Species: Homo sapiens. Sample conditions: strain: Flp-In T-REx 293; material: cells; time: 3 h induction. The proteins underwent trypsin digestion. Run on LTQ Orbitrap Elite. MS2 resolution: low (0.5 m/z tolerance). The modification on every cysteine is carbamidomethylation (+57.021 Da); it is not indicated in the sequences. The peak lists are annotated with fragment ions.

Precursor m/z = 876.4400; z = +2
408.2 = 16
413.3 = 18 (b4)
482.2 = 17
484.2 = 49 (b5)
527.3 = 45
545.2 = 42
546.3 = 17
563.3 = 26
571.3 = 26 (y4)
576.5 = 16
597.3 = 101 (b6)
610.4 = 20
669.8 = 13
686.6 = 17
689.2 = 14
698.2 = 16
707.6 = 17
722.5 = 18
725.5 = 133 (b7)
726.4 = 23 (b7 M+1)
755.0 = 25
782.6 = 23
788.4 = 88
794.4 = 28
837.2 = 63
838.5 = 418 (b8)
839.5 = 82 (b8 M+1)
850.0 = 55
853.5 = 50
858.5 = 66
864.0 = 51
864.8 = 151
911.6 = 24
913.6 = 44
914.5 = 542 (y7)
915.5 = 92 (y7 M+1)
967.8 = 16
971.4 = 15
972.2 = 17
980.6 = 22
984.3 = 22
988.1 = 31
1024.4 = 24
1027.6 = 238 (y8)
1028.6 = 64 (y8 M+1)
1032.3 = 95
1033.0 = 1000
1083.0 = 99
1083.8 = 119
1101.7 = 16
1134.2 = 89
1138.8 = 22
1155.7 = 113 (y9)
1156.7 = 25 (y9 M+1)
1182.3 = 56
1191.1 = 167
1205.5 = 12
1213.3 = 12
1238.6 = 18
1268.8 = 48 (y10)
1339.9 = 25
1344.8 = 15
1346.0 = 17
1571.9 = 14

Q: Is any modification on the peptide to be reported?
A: Yes, it bears a heavy SILAC label on R15.

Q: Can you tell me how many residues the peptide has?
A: The peptide is 15 residues long.

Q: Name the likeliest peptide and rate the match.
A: DPAEALQLPMDYVQR(+6.02) - 99%

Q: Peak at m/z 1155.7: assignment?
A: For m/z 1155.7, the assignment is y9: the last 9 residues (QLPMDYVQR), charge 1+.

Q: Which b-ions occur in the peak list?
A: b4, b5, b6, b7 and b8.

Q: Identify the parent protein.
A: Phenylalanine--tRNA ligase alpha subunit (FARSA, Q9Y285), residues 281 to 295.

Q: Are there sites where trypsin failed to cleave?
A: No missed sites.